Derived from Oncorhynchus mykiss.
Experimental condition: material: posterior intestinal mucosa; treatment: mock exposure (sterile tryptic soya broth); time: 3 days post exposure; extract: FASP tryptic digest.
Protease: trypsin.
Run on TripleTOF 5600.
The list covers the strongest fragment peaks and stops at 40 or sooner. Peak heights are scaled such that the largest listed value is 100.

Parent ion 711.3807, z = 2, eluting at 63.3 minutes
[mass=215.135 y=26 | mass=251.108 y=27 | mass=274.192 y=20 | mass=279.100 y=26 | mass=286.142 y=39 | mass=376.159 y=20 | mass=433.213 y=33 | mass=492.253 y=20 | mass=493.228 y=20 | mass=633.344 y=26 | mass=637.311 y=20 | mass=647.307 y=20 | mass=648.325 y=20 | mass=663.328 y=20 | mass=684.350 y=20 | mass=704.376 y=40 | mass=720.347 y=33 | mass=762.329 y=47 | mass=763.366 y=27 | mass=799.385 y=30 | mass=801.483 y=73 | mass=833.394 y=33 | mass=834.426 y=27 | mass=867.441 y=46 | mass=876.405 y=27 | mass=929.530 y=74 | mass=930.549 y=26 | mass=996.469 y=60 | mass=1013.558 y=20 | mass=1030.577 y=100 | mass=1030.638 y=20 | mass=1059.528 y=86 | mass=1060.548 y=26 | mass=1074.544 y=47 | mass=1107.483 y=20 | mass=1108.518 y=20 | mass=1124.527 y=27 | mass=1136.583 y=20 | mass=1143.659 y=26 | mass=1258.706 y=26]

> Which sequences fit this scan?
YDITQDSVLLVR, probability 99%

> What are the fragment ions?
  274.192 y2
  801.483 y7
  929.530 y8
  1030.577 y9
  1143.659 y10
  1258.706 y11
  279.100 b2
  493.228 b4
  1013.558 y9-NH3
  251.108 a2

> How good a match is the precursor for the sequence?
Error -6.6 ppm vs. calculated m/z 711.3854.

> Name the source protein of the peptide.
protein disulfide-isomerase (A0A8K9UCZ0), residues 201 to 212 (shared; other genes: 2).

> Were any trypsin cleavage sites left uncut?
None were missed.

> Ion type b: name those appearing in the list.
b2 and b4.